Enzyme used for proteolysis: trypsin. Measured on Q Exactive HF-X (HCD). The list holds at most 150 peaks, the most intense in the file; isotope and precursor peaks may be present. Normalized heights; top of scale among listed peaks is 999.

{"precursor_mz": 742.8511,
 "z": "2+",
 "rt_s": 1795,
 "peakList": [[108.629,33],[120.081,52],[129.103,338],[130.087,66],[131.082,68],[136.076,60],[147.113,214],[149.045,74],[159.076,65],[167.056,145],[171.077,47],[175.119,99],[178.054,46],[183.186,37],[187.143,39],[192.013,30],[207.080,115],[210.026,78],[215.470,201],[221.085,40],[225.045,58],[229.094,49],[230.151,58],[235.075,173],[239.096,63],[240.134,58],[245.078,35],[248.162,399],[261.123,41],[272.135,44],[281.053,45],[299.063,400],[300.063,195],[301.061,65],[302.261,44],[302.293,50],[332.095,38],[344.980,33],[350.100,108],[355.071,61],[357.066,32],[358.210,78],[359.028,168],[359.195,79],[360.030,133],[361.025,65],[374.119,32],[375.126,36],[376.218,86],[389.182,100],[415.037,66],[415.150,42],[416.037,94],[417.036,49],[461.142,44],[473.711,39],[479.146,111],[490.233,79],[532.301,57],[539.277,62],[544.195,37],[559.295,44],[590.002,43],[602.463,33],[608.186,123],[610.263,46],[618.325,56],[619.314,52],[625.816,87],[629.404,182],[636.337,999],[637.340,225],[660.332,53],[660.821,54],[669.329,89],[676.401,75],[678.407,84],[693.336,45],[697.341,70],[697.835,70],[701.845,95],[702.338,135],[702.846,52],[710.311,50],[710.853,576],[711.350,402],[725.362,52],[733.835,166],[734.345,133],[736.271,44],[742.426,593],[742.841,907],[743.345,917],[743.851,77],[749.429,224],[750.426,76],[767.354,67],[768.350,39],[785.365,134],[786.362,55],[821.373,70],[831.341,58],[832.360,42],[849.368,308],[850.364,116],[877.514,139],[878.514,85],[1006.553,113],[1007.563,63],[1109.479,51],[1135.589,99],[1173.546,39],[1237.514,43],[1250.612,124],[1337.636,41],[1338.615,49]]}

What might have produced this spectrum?
* M(ox)SDEEKLPYQTK (99%)

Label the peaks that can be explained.
129.103 is y1-H2O | 130.087 is y1-NH3 | 136.076 is Y immonium | 147.113 is y1 | 171.077 is b2-CH4SO | 207.080 is a2 | 230.151 is y2-H2O | 235.075 is b2 | 245.078 is internal DE | 248.162 is y2 | 261.123 is internal PY | 332.095 is b3-H2O | 350.100 is b3 | 358.210 is y3-H2O | 359.195 is y3-NH3 | 374.119 is internal DEE | 376.218 is y3 | 389.182 is internal PYQ | 461.142 is b4-H2O | 473.711 is b8++ | 479.146 is b4 | 539.277 is y4 | 559.295 is y9-H2O++ | 608.186 is b5 | 610.263 is b10-H2O++ | 618.325 is y5-H2O | 619.314 is y5-NH3 | 625.816 is y10++ | 636.337 is y5 | 637.340 is y5 13C | 660.332 is y11-H2O++ | 660.821 is y11-NH3++ | 669.329 is y11++ | 710.853 is p-CH4SO++ | 711.350 is p-CH4SO++ 13C | 733.835 is p-H2O++ | 736.271 is b6 | 749.429 is y6 | 750.426 is y6 13C | 785.365 is b7-CH4SO | 786.362 is b7-CH4SO 13C | 821.373 is a7 | 831.341 is b7-H2O | 849.368 is b7 | 850.364 is b7 13C | 877.514 is y7 | 878.514 is y7 13C | 1006.553 is y8 | 1007.563 is y8 13C | 1109.479 is b9 | 1135.589 is y9 | 1173.546 is b10-CH4SO | 1237.514 is b10 | 1250.612 is y10 | 1337.636 is y11 | 1338.615 is b11

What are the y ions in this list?
y1, y2, y3, y4, y5, y6, y7, y8, y9, y10 and y11.

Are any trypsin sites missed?
The count is 1, after K6.